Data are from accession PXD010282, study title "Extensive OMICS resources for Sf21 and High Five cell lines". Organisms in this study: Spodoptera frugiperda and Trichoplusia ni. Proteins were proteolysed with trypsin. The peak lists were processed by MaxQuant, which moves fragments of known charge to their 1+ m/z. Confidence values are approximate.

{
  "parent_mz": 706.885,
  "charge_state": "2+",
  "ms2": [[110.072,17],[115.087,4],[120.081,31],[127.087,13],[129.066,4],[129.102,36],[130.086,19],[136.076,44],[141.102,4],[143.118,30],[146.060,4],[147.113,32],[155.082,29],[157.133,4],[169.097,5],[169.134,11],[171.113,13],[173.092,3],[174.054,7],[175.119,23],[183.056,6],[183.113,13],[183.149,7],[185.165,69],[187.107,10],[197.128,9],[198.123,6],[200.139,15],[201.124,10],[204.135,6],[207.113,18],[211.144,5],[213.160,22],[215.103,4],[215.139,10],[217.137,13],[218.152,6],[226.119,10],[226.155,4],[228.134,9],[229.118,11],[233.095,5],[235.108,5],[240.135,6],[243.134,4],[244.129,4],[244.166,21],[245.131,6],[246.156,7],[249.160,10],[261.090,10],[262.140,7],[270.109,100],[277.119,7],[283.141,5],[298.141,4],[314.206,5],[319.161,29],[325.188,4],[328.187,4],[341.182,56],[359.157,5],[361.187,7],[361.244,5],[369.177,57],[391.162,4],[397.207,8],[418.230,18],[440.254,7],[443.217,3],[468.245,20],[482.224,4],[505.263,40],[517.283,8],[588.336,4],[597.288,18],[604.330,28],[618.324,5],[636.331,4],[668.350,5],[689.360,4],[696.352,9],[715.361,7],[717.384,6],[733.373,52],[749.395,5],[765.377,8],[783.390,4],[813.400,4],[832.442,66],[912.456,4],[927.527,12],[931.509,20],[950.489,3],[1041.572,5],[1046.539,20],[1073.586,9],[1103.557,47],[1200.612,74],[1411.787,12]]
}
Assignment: IVPGDVVEVSVGDK - 0.99
Modifications: none | Chemical formula: C62H105N15O22 | Calculated monoisotopic mass: 1411.7559 Da | Intensity explained: 53% | Backbone bonds with an ion: 12 of 13 | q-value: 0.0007 | Observed mass: 1411.755 Da | Cleavage: one end was not made by the enzyme
Labelled peaks: 129.10 y1-H2O, 130.09 y1-NH3, 147.11 y1, 185.17 a2, 213.16 b2, 244.13 y2-H2O, 262.14 y2, 270.11 internal PGD, 319.16 y3, 328.19 internal VVE, 359.16 internal SVGD, 369.18 internal VPGD, 418.23 y4, 443.22 internal DVVE, 468.25 internal PGDVV, 505.26 y5, 597.29 internal PGDVVE, 604.33 y6, 715.36 y7-H2O, 733.37 y7, 832.44 y8, 931.51 y9, 1046.54 y10, 1103.56 y11, 1200.61 y12